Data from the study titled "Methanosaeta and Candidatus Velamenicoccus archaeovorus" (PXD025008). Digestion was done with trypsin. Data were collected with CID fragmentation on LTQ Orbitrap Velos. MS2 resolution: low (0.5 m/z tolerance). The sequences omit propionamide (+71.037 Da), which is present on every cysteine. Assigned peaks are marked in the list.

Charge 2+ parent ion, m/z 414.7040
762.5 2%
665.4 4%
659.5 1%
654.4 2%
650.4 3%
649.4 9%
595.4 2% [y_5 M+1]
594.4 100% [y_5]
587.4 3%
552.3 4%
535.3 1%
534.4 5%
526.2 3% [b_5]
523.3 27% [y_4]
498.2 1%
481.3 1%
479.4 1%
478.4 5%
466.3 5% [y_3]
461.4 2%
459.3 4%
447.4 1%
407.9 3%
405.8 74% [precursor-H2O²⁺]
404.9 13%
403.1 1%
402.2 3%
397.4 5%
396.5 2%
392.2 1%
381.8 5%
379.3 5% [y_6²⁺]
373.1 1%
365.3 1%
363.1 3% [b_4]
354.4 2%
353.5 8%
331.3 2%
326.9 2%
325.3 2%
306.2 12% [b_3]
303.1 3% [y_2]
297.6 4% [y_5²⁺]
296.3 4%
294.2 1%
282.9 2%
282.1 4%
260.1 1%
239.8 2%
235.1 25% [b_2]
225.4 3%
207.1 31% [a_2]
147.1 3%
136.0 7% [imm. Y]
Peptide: AYAGYQR
Certainty: confident, 99%
Next best: none
Chemical formula: C37H53N11O11; Calculated mass: 827.3926 Da; Intensity explained: 71%; Bond coverage: 5 of 6; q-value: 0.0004; Order not fixed by the main ion series: Q6-R7